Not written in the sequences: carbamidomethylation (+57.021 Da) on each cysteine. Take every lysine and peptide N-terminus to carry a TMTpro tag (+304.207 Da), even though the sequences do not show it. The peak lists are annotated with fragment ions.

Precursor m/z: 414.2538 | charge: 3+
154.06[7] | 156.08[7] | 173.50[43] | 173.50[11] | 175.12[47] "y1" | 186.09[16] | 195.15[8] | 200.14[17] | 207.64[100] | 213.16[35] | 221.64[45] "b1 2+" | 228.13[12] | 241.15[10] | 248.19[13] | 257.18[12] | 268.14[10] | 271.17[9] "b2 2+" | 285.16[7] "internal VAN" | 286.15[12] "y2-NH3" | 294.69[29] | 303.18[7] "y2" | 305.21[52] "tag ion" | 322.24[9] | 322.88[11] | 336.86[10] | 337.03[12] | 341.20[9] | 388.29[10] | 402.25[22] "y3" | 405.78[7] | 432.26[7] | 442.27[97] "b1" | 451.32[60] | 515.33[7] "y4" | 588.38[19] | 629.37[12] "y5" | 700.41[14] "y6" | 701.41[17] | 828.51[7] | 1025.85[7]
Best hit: HVANIVQR
Reliability: confident, 99%
Modified residues: only the fixed ones; Precursor error: +1.9 ppm; Bonds covered: 7 of 7; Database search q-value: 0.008; Order not shown by the fragments: none

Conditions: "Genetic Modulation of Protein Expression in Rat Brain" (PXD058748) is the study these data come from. Sample: Rattus norvegicus. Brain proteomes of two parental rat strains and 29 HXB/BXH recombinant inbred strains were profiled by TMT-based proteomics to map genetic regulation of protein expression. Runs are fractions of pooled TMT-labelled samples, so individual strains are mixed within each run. The sample: material: whole brain. Proteolytic enzyme: trypsin. For these measurements the instrument was Orbitrap Fusion and fragmentation was done by HCD.